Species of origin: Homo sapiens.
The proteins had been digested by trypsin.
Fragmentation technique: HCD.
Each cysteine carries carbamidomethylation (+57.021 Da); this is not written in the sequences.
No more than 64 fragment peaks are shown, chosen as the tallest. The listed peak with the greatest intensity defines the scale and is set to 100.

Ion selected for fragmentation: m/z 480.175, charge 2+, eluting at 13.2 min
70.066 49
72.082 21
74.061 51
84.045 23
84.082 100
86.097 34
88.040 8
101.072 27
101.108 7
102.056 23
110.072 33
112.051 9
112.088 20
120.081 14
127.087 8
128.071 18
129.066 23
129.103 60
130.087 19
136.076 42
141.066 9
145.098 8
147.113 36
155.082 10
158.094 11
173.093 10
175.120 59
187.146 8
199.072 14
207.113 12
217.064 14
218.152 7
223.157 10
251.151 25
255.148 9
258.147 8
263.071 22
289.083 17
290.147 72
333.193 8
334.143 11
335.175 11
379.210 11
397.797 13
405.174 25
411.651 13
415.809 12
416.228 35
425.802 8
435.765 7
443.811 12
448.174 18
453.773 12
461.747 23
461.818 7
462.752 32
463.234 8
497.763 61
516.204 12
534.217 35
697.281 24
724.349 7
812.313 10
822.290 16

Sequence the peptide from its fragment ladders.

Precursor at m/z 480.175 and 2+, hence neutral mass 958.335 Da.

Reading the y ions from the C-terminus, with water plus a proton (19.018) as the start:
y1 175.120: +156.102 = R
y2 290.147: +115.027 = D
y3 405.174: +115.027 = D
y4 534.217: +129.043 = E
y5 697.281: +163.064 = Y
y6 812.313: +115.032 = D
MH+ - last y ion: 147.03 = M(+15.99)

For the matched peptide, M(ox)DYEDDR, the calculated mass is 958.334 Da.

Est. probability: 99%
Fragment annotation: immonium E-H2O (84.045) | immonium D (88.040) | immonium E (102.056) | immonium R-NH3 (112.088) | immonium Y (136.076) | y1-NH3 (158.094) | y1 (175.120) | b2-CH4SO (199.072) | b2 (263.071) | y2 (290.147) | y3 (405.174) | prec-CH4SO++ (448.174) | y4-H2O (516.204) | y4 (534.217) | y5 (697.281) | y6 (812.313)